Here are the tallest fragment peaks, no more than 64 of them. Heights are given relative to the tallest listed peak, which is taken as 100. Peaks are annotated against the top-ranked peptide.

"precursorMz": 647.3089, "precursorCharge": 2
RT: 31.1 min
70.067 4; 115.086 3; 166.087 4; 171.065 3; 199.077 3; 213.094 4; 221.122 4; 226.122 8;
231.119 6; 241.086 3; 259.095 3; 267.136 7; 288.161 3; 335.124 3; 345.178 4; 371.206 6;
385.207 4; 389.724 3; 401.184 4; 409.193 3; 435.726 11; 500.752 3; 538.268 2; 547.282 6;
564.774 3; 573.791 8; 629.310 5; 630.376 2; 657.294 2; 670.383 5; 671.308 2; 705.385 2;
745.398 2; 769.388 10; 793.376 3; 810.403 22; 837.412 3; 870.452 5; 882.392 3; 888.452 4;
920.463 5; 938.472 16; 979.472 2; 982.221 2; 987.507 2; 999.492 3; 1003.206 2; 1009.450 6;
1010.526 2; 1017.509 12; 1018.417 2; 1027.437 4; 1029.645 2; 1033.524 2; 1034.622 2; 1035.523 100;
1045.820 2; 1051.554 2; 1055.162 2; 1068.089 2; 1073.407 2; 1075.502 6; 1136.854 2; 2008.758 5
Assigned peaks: y1 +F = 166.087; y2 +T = 267.136; y7 = 810.403; y8 +Q = 938.472; y9 +P = 1035.523; b2 +EE = 259.095; b10^2+ = 564.774; y7-NH3 = 793.376; y8-H2O = 920.463; y9-H2O = 1017.509; y10-H2O^2+ = 573.791; b2-H2O = 241.086; int PQ = 226.122; P immonium = 70.067
Top candidate: EEPQSNRSVTF (confident, 99%)
Calculated monoisotopic mass: 1292.5997 Da; Explained intensity: 54%; Bond coverage: 5 of 10; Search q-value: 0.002; Protein match: Serine/threonine-protein kinase OSR1 (OXSR1, O95747); Taxon: Homo sapiens; Precursor neutral mass: 1292.603 Da; Residues the ladder does not order: S5-V9

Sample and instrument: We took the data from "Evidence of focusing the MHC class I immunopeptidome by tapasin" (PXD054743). organism=Homo sapiens. Sample conditions: strain: LCL 721.220; material: B-lymphoblast cell line; genotype: HLA-B*44:05 with tapasin; extract: MHC class I immunoaffinity purified peptides, acid eluted; fraction: 1. Keep in mind that nobody digested this sample with a protease before measuring it. Data acquired on TripleTOF 5600.